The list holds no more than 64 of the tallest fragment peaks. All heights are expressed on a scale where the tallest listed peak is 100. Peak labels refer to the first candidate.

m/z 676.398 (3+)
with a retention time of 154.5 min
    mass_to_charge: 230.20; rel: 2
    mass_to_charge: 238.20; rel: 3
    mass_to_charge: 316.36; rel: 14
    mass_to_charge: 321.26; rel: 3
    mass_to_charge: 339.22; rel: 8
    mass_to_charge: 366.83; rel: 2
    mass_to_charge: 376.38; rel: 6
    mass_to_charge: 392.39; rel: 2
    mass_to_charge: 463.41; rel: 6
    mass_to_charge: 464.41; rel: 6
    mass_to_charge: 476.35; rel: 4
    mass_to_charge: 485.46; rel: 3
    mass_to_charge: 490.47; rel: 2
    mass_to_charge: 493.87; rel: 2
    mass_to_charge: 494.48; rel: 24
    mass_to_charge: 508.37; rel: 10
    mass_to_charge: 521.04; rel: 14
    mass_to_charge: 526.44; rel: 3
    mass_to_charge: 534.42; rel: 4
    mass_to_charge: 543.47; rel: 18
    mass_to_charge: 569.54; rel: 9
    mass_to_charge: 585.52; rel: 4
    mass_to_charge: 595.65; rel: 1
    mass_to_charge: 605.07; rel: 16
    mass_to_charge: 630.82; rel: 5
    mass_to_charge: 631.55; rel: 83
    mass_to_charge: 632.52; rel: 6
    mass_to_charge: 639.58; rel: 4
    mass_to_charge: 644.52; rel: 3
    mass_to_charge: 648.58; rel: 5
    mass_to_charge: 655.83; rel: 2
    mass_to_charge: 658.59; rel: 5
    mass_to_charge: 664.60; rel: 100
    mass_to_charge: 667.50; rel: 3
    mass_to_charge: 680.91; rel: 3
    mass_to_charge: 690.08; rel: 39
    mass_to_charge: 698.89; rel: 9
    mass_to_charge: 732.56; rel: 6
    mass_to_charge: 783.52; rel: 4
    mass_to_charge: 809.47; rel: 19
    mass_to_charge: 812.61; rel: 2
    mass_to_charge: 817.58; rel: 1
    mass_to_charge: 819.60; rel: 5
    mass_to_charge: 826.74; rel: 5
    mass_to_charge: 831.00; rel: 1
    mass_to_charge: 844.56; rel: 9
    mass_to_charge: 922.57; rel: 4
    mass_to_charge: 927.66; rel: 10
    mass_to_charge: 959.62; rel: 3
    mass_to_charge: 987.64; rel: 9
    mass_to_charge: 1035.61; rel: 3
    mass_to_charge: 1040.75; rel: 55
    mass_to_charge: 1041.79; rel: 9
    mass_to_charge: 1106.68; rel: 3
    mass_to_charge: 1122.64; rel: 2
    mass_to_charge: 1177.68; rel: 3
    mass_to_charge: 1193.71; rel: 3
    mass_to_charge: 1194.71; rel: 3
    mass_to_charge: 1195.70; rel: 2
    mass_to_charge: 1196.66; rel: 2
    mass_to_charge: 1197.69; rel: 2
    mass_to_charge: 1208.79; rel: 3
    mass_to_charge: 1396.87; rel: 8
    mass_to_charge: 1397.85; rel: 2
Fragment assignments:
376.38 → y1 +K(tmt)
463.41 → y2 +S
534.42 → y3 +A
631.55 → y4 +P
316.36 → y4^2
732.56 → y5 +T
819.60 → y6 +S
987.64 → y8 +PA
494.48 → y8^2
585.52 → b3 +(tmt)-ELI
812.61 → b5 +LN
927.66 → b6 +D
1040.75 → b7 +L
521.04 → b7^2
569.54 → b8^2 +P
1208.79 → b9 +A
605.07 → b9^2
648.58 → b10^2 +S
1396.87 → b11 +T
698.89 → b11^2
485.46 → y8-H2O^2
639.58 → b10-H2O^2
690.08 → b11-H2O^2
632.52 → y4 iso1
1041.79 → b7 iso1
1397.85 → b11 iso1
Top hit: (tmt)-ELILNDLPASTPASK(tmt)
How sure: 0.99
PTMs: a TMT 6/10/11-plex tag on the N-terminus and a TMT 6/10/11-plex tag on K15 | Intensity explained: 58% | Bonds covered: 11 of 14 | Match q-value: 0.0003 | Protein match: Transducin-like enhancer protein 2 (TLE2, Q04725)

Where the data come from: Source organism: Homo sapiens. Experimental condition: run type: fraction series; strain: Jurkat; material: cells; health: T-cell acute lymphoblastic leukemia cell line; time: 4 hours; tmt channels: vehicle (DMSO) x3, ALV1 1 µM, ALV2 1 µM; fraction: 13. Digestion protease: trypsin. These are CID spectra acquired on Orbitrap Fusion Lumos. Fragment masses are of low resolution, good to about 0.5 m/z.